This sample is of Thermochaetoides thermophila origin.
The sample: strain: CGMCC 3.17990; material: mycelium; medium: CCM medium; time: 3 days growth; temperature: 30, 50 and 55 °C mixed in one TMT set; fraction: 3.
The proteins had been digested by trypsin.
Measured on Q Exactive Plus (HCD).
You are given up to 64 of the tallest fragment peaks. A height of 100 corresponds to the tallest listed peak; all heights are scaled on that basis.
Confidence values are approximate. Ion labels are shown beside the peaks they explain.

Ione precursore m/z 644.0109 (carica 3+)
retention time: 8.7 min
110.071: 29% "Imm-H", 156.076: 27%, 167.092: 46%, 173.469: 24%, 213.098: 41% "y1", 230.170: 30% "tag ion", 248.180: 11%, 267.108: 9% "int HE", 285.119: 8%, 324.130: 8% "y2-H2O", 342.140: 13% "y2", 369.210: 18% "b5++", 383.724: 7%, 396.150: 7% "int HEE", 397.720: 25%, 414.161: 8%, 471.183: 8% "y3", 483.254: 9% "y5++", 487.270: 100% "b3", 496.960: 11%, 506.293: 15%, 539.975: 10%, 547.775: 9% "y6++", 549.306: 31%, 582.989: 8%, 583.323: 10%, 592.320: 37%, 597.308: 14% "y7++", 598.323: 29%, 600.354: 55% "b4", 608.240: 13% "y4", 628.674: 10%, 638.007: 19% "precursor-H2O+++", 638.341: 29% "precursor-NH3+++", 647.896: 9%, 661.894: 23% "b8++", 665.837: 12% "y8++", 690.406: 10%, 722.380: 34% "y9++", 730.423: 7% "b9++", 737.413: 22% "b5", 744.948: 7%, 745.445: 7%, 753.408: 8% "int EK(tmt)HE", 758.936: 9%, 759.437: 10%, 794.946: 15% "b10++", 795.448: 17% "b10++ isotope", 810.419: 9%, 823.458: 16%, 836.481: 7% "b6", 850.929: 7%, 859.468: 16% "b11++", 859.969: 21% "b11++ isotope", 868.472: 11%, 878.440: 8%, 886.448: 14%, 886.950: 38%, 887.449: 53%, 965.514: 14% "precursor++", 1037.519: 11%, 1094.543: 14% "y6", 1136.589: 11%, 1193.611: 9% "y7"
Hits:
#1 (tmt)-AADLHVEK(tmt)HEEH(cam) (85%)
PTMs: a TMT 6/10/11-plex tag on the N-terminus, a TMT 6/10/11-plex tag on K8 and carbamidomethylation on H12; Formula: C78[13C]8H134N22[15N]2O26; Precursor mass error: -0.1 ppm; Matched intensity: 54%; Protein: Uncharacterized protein (CTHT_0002640, G0RZE1); Residues: 80-91; Organism: Chaetomium thermophilum; Precursor neutral mass: 1929.011 Da; Order taken from the database: A1-D3